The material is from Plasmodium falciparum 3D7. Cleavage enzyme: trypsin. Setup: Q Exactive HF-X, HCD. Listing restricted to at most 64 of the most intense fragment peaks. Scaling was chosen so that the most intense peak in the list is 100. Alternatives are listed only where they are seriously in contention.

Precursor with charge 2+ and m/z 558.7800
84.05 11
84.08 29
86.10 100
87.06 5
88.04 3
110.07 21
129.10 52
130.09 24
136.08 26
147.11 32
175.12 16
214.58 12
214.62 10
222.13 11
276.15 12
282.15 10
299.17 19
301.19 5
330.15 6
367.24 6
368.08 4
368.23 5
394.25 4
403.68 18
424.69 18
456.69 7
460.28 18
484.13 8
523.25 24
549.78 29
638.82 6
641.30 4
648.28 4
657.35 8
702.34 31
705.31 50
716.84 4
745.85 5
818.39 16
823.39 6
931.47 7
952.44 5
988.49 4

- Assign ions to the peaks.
  147.11 y1 +K, 276.15 y2 +E, 648.28 y5 +ENE, 705.31 y6 +G, 818.39 y7 +L, 931.47 y8 +L, 988.49 y9 +G, 299.17 b3 +QGL, 129.10 y1-H2O, 130.09 y1-NH3, 282.15 b3-NH3, 394.25 b4-H2O, 823.39 b8-H2O, 952.44 b9-H2O, 549.78 precursor-H2O²⁺, 84.05 E-H2O immonium, 84.08 K-NH3 immonium, 86.10 L/I immonium, 87.06 N immonium

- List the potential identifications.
  - QGLLGENEEK (confidence 0.99)